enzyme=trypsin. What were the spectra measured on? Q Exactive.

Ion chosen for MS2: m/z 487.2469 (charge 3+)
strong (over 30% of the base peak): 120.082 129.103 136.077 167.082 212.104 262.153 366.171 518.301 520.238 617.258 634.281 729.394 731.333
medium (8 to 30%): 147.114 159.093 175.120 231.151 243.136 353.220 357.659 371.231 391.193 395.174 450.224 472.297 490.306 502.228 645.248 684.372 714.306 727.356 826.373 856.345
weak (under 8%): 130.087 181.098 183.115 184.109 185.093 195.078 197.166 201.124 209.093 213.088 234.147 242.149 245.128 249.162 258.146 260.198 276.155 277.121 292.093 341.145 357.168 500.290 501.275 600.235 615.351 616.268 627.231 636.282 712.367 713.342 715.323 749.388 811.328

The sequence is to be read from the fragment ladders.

The uncharged mass of the precursor at m/z 487.2469 (3+) is 1458.719 Da.

Beginning at water plus a proton (19.018), read the y ions from the C-terminus:
y1 175.120: +156.102 = R
y2 262.153: +87.033 = S
y3 391.193: +129.040 = E
y4 520.238: +129.045 = E
y5 634.281: +114.043 = N
y6 731.333: +97.052 = P
How far from the last y ion to MH+? 728.39 = a gap (residues unknown)

From the N-terminus, the b series, with one proton (1.007) as its origin:
b? 371.231: +370.224 = a gap (residues unknown)
b? 518.301: +147.070 = F
b? 615.351: +97.050 = P
b? 729.394: +114.043 = N

So far the sequence reads <gap 370.224>FPNPNEESR, with masses in place of the unread parts.

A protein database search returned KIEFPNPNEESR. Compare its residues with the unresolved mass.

The gap of 370.224 is KIE, calculated 370.222.
Calculated mass 1458.710 Da; observed 1458.719 Da.

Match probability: 99%
Labelled peaks:
| m/z | ion |
|---|---|
| 120.08 | immonium F |
| 175.12 | y1 |
| 184.11 | int(PN-CO) |
| 212.10 | int(PN) |
| 243.14 | int(IE) |
| 245.13 | y2-NH3 |
| 262.15 | y2 |
| 277.12 | int(EF) |
| 341.15 | int(PNE) |
| 353.22 | b3-H2O |
| 357.17 | y6-H2O++ |
| 357.66 | y6-NH3++ |
| 366.17 | y6++ |
| 371.23 | b3 |
| 391.19 | y3 |
| 490.31 | a4 |
| 500.29 | b4-H2O |
| 501.28 | b4-NH3 |
| 502.23 | y4-H2O |
| 518.30 | b4 |
| 520.24 | y4 |
| 615.35 | b5 |
| 616.27 | y5-H2O |
| 617.26 | y5-NH3 |
| 634.28 | y5 |
| 712.37 | b6-NH3 |
| 714.31 | y6-NH3 |
| 729.39 | b6 |
| 731.33 | y6 |